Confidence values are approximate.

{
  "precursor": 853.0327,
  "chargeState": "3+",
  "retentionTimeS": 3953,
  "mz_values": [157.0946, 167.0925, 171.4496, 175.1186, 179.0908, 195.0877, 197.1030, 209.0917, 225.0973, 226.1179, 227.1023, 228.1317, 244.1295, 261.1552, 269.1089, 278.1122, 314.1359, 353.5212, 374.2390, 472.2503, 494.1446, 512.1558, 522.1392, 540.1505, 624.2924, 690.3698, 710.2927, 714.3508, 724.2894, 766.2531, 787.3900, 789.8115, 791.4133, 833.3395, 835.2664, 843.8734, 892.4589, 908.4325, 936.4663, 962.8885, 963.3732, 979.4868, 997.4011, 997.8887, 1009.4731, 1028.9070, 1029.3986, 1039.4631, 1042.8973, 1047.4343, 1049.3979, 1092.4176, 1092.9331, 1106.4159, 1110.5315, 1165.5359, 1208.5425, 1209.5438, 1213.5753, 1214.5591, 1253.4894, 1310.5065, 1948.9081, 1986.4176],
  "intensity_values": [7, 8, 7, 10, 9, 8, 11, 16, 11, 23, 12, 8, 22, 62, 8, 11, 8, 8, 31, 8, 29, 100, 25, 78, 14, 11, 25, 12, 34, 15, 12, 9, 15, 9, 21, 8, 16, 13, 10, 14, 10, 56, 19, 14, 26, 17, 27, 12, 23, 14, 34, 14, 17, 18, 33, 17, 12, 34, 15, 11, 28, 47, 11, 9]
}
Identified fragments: y2 = 261.1552; y3 = 374.2390; y6 = 690.3698; y7 = 791.4133; y8 = 892.4589; y9 = 979.4868; y10 = 1110.5315; y11++ = 624.2924; y19++ = 1009.4731; b5 = 540.1505; b7 = 766.2531; b10 = 1049.3979; b11 = 1106.4159; b12 = 1253.4894; b13 = 1310.5065; b14++ = 724.2894; b15++ = 789.8115; b16++ = 833.3395; b19++ = 962.8885; b20++ = 1042.8973; b21++ = 1092.4176; y2-NH3 = 244.1295; b5-H2O = 522.1392; b8-H2O = 835.2664; a5 = 512.1558; internal-GH-CO = 167.0925; internal-GH = 195.0877; internal-SH-CO = 197.1030; internal-PE-H2O = 209.0917; internal-SH = 225.0973; internal-PE = 227.1023; internal-HM = 269.1089; internal-PES = 314.1359
Putative peptide: C[Pyro-carbamidomethyl]GDSHPESPVGFGHMSTTGC[Carbamidomethyl]VLNK, 70%
Measured neutral mass: 2556.076 Da

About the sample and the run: This one is from Homo sapiens. Recorded for this sample: material: retinal pigment epithelium, organelle-enriched fraction; clinical group: no AMD (Minnesota Grading System stage 1). Protease: trypsin. Tandem mass spectra were obtained on Orbitrap Fusion Lumos.